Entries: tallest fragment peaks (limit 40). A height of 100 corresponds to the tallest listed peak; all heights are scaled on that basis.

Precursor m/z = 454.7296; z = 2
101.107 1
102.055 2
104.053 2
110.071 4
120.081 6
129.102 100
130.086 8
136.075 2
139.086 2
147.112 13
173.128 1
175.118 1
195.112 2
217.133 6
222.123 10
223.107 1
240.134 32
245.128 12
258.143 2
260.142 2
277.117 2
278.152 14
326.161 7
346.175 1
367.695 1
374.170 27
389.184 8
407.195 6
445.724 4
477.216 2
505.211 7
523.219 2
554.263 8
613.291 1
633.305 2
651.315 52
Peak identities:
  147.112 y(1)
  278.152 y(2)
  407.195 y(3)
  554.263 y(4)
  651.315 y(5)
  326.161 y(5)^2
  258.143 b(2)
  129.102 y(1)-18
  130.086 y(1)-17
  260.142 y(2)-18
  389.184 y(3)-18
  633.305 y(5)-18
  240.134 b(2)-18
  613.291 b(5)-18
  102.055 a(1)
  445.724 parent-18^2
  217.133 int PF-28
  245.128 int PF
  277.117 int FE
  374.170 int PFE
  505.211 int PFEM
  101.107 immonium K
  104.053 immonium M
  120.081 immonium F
Shortlist:
- EKPFEMK [high, 99%]
Chemical formula: C41H65N9O12S
Calculated monoisotopic mass: 907.4473 Da
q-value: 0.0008
Protein match: Alpha-1-antiproteinase (SERPINA1, P34955)
Protein positions: 217-223
Termini: one end was not made by the enzyme
Residues whose order the peaks leave open: E1-K2

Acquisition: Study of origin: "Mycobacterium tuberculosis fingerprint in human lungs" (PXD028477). The study's record names Homo sapiens and Mycobacterium tuberculosis H37Rv. Conditions of this sample: material: exhaled breath condensate; extract: total protein, trypsin digest. The protein sample was treated with trypsin for digestion. Spectrometer: Q Exactive HF-X.